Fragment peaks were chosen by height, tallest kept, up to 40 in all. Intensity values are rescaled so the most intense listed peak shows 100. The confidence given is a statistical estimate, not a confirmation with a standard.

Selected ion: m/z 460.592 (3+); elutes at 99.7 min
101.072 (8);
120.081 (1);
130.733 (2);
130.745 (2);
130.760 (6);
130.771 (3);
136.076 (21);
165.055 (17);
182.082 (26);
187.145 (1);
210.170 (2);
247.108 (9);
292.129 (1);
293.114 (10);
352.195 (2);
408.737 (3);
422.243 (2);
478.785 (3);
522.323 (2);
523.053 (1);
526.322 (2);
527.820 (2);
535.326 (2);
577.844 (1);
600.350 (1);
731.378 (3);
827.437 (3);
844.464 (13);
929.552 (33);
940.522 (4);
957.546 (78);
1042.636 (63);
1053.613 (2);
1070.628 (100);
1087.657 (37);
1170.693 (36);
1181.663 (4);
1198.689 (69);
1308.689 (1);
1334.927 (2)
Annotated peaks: 182.08 -> y1 +Y, 731.38 -> b5, 844.46 -> b6 +I, 957.55 -> b7 +L, 1070.63 -> b8 +L, 1198.69 -> b9 +Q, 292.13 -> y2-H2O, 293.11 -> y2-NH3, 827.44 -> b6-NH3, 940.52 -> b7-NH3, 1053.61 -> b8-NH3, 1181.66 -> b9-NH3, 929.55 -> a7, 1042.64 -> a8, 1170.69 -> a9, 101.07 -> imm. Q, 136.08 -> imm. Y
Putative peptide: MRWRTILLQY
Match probability: 99%
Theoretical neutral mass: 1378.7544 Da
Share of listed intensity explained: 82%
Cleavages seen: 5 of 9
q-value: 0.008
Source protein: Nucleobindin-2 (NUCB2, P80303)
Protein positions: 1-10
Species: Homo sapiens

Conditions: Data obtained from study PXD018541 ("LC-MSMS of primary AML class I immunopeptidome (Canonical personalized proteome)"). This one is from Homo sapiens. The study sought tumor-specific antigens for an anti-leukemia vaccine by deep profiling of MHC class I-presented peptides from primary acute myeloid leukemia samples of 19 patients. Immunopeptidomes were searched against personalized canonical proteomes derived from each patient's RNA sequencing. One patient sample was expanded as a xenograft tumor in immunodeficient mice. Sample details: material: xenograft tumor from NSG mouse; clinical group: acute myeloid leukemia; extract: MHC class I peptides. The samples were not digested with a protease. The mass spectrometer was Q Exactive HF.